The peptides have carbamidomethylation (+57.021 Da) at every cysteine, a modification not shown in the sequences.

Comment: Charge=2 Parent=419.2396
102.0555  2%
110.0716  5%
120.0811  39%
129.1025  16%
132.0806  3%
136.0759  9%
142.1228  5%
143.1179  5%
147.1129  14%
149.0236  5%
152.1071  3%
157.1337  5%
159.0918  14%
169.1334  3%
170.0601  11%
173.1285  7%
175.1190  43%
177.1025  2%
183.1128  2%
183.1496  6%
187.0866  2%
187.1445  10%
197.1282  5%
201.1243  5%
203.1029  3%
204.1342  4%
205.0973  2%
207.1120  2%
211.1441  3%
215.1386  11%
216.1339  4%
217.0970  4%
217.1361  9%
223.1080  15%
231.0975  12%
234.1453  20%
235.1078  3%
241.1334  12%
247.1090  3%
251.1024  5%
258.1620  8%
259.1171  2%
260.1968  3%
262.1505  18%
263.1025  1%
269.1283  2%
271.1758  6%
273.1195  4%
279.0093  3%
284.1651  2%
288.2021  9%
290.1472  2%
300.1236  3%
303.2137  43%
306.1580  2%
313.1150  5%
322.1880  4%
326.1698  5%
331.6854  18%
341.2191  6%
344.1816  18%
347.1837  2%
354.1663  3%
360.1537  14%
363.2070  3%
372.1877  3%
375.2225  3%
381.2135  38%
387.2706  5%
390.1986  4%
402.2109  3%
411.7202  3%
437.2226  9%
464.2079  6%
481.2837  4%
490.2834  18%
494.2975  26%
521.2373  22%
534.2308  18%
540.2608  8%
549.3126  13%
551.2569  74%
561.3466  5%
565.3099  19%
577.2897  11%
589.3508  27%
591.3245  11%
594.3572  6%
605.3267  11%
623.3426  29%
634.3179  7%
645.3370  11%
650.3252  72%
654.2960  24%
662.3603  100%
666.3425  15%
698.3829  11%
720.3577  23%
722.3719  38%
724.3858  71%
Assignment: LTELFSK (near certain)
Molecular formula: C39H64N8O12
Monoisotopic mass: 836.4644 Da
Explained intensity: 25%
Backbone bonds with an ion: 6 of 6
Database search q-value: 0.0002
From protein: UDP-glucose 4-epimerase (PPAR00522_LOCUS15270, A0A7S0YIF0)
Location: 74-80
Neutral mass: 836.465 Da
Ion assignments:
147.1129: y1
234.1453: y2
381.2135: y3
494.2975: y4
623.3426: y5
724.3858: y6
215.1386: b2
344.1816: b3
129.1025: y1-H2O
216.1339: y2-H2O
363.2070: y3-H2O
605.3267: y5-H2O
197.1282: b2-H2O
326.1698: b3-H2O
187.1445: a2
102.0555: imm E
120.0811: imm F

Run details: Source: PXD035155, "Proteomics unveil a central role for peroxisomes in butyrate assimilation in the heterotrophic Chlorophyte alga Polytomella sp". The sample comes from Polytomella sp. SAG 198.80. Sample conditions: strain: SAG 198.80; material: cells; medium: HBP medium with butyrate (1 gC/L); time: exponential growth phase. The protein sample was treated with trypsin for digestion. Spectrometer: Q Exactive HF.